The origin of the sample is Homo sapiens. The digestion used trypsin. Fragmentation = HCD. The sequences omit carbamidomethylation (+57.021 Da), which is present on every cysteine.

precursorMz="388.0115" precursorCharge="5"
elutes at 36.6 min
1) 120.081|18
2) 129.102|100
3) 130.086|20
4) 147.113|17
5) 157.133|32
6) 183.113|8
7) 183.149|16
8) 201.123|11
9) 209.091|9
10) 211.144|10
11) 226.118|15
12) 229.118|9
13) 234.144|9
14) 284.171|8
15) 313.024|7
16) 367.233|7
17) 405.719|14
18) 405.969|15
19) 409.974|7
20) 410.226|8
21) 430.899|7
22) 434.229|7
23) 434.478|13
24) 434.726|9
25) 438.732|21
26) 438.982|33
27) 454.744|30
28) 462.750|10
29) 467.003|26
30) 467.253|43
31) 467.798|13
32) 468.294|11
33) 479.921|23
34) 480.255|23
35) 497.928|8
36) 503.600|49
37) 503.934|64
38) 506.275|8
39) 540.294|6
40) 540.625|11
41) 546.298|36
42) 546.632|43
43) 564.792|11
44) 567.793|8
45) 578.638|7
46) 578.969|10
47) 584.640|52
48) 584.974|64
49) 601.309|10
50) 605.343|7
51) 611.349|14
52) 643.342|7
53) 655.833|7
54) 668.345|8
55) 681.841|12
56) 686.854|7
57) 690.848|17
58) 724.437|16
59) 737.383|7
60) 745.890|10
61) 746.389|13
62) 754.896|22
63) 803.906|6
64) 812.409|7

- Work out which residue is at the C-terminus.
  That is lysine (K).

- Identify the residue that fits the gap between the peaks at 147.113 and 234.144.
  Gap of 87.031 observed, consistent with residue mass 87.032 for serine (S).

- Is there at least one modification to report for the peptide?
  Modifications to report: none.

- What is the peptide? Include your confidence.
  ALDKAFRPELREEFSK - 0.99

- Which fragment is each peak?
  147.113 y1 +K; 234.144 y2 +S; 454.744 y7(2+); 567.793 y9(2+) +PE; 430.899 y10(3+) +R; 479.921 y11(3+) +F; 754.896 y12(2+) +A; 503.600 y12(3+); 546.298 y13(3+) +K; 584.640 y14(3+) +D; 129.102 y1-18; 130.086 y1-17; 745.890 y12-18(2+); 746.389 y12-17(2+); 157.133 a2; 120.081 Imm-F; 480.255 y11(3+) M+1; 503.934 y12(3+) M+1; 546.632 y13(3+) M+1; 584.974 y14(3+) M+1

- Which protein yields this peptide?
  3 beta-hydroxysteroid dehydrogenase/Delta 5-->4-isomerase type 2 (HSD3B2, P26439), residues 33 to 48.

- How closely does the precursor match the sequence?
  The error is -0.2 ppm relative to the theoretical m/z of 388.0116.